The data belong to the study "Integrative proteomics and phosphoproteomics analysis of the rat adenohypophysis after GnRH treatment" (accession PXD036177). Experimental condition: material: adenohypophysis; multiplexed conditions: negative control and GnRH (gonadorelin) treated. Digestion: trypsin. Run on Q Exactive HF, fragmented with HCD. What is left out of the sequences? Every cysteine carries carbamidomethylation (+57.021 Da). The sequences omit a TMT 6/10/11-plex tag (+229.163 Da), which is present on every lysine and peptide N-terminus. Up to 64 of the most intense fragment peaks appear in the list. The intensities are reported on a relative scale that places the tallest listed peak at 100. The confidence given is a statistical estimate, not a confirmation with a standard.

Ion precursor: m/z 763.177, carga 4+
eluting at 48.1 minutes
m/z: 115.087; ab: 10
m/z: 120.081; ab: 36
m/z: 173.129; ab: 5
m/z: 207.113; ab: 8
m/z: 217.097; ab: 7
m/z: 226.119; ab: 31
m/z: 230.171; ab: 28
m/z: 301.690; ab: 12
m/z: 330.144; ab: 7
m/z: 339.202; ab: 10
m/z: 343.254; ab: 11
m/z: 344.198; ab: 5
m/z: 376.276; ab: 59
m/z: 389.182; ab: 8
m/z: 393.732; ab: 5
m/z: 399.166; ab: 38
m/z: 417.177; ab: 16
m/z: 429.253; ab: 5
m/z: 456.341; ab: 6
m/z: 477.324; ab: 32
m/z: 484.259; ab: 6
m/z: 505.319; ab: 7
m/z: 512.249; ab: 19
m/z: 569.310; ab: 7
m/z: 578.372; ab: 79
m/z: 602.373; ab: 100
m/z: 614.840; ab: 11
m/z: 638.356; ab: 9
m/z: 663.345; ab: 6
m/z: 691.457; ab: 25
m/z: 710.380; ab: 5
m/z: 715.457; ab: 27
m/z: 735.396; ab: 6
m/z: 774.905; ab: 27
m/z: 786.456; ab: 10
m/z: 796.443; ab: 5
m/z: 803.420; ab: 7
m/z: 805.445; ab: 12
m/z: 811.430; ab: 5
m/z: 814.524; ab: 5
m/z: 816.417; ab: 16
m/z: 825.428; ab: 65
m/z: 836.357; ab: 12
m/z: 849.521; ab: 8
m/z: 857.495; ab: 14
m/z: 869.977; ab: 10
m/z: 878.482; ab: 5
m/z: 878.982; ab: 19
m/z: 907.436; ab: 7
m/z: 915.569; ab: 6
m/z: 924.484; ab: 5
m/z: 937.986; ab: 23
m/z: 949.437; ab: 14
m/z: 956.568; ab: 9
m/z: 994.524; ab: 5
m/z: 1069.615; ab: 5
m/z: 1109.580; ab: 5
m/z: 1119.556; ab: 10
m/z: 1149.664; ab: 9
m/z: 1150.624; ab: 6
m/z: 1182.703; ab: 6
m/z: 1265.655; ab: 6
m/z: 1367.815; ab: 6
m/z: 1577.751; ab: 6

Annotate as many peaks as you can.
602.373 y3, 825.428 b11++, 376.276 y1, 120.081 Imm-F, 226.119 internal-PQ, 230.171 cleaved tag, 715.457 y4, 774.905 b10++, 937.986 b13++, 878.982 y14-H2O++, 816.417 b11-H2O++, 301.690 y3++, 339.202 internal-PQL, 638.356 b7++, 505.319 y2, 915.569 y6, 710.380 b9++, 814.524 y5, 1109.580 b16-H2O++, 994.524 b14++

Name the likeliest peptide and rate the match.
KIEEAMDGSETPQLFTVLPEK
Confidence in the match: 98%

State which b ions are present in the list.
b7, b9, b10, b11, b13 and b14.

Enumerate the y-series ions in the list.
y1, y2, y3, y4, y5 and y6.